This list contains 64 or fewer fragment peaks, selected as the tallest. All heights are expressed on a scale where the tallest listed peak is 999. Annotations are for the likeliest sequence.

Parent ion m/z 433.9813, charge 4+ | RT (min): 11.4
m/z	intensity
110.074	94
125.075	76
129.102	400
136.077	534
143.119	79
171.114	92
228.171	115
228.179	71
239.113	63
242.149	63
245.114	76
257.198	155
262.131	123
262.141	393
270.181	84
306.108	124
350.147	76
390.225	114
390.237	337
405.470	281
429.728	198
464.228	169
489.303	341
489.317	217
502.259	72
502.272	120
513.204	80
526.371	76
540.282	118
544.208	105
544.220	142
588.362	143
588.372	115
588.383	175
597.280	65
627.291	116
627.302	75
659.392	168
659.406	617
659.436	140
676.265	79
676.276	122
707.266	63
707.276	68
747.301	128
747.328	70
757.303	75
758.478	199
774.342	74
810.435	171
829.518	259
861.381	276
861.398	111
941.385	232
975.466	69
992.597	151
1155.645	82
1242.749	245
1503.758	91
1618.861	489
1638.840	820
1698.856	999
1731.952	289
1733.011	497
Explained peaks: [(262.141, "y2"), (390.237, "y3"), (489.303, "y4"), (588.372, "y5"), (659.406, "y6"), (758.478, "y7"), (829.518, "y8"), (992.597, "y9"), (1155.645, "y10"), (1618.861, "y14"), (540.282, "y14 3+"), (405.470, "y14 4+"), (245.114, "y2-NH3"), (429.728, "parent-NH3 4+"), (242.149, "int AVA"), (270.181, "int VAV"), (464.228, "int PQTH"), (627.291, "int PQTHY"), (110.074, "immonium H"), (136.077, "immonium Y")]
Match: NPQTHYYAVAVVKKD
Reliability: 99%
Modified residues: none
Chemical formula: C79H121N21O23
Theoretical neutral mass: 1731.8944 Da
Mass error: +1.0 ppm
Share of listed intensity explained: 38%
Backbone bonds with an ion: 10 of 14
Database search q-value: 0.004
Source protein: Serotransferrin (TF, Q29443)
Species: Bos taurus
Order not shown by the fragments: P2-H5, K14-D15

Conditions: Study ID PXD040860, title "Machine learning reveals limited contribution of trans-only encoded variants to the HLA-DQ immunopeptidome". Derived from Homo sapiens. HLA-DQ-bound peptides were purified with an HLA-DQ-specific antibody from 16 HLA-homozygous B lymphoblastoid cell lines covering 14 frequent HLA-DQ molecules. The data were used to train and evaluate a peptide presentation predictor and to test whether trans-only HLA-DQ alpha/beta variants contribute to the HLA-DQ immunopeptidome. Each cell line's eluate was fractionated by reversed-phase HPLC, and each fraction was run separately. Experimental condition: run type: fraction series; strain: IHW09100; material: HLA-homozygous B lymphoblastoid cells; medium: RPMI with 15% fetal bovine serum and sodium pyruvate; extract: HLA-DQ-bound peptides (SPVL3 antibody affinity eluate); fraction: RP-HPLC fraction 17. A protease was not used on the sample before the peptides were measured. Instrument of acquisition: TripleTOF 5600.